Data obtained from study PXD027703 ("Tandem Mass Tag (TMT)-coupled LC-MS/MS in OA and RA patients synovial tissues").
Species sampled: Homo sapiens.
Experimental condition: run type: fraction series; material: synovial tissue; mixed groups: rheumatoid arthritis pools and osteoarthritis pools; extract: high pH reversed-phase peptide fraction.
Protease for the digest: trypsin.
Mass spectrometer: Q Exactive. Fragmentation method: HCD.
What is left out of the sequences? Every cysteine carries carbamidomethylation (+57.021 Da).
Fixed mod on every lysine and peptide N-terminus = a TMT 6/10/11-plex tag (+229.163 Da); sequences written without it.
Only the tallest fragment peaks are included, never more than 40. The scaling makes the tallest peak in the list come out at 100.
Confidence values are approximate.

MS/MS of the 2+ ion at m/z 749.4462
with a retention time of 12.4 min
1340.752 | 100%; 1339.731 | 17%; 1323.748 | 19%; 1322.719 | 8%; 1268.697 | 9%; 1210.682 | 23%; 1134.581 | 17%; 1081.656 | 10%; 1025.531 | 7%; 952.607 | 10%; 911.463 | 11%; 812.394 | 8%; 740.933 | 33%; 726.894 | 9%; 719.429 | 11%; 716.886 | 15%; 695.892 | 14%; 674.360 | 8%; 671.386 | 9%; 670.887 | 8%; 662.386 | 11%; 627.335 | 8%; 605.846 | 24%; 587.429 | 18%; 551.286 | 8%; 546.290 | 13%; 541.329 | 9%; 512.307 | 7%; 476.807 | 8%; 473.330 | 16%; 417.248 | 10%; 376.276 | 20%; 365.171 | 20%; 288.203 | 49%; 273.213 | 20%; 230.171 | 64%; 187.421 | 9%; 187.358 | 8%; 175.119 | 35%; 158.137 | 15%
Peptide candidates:
1. KVHEEEIR (99%)
PTMs: only the fixed ones; Chemical formula: C60[13C]8H114N16[15N]2O19; Calculated mass: 1496.8717 Da; Error: +4.1 ppm; Share of listed intensity explained: 47%; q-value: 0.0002; Protein match: Desmin (DES, P17661); Observed mass: 1496.878 Da; Order not fixed by the main ion series: H3-E4
Fragment matches:
1340.752 | 100% (?); 1339.731 | 17% (?); 1323.748 | 19% (?); 1322.719 | 8% (?); 1268.697 | 9% (?); 1210.682 | 23% (b6); 1134.581 | 17% (?); 1081.656 | 10% (b5); 1025.531 | 7% (?); 952.607 | 10% (b4); 911.463 | 11% (y7); 812.394 | 8% (y6); 740.933 | 33% (precursor-NH3^2); 726.894 | 9% (?); 719.429 | 11% (?); 716.886 | 15% (?); 695.892 | 14% (?); 674.360 | 8% (?); 671.386 | 9% (?); 670.887 | 8% (?); 662.386 | 11% (b7^2); 627.335 | 8% (?); 605.846 | 24% (b6^2); 587.429 | 18% (b1); 551.286 | 8% (?); 546.290 | 13% (y4); 541.329 | 9% (b5^2); 512.307 | 7% (?); 476.807 | 8% (b4^2); 473.330 | 16% (?); 417.248 | 10% (y3); 376.276 | 20% (?); 365.171 | 20% (?); 288.203 | 49% (y2); 273.213 | 20% (?); 230.171 | 64% (cleaved tag); 187.421 | 9% (?); 187.358 | 8% (?); 175.119 | 35% (y1); 158.137 | 15% (?)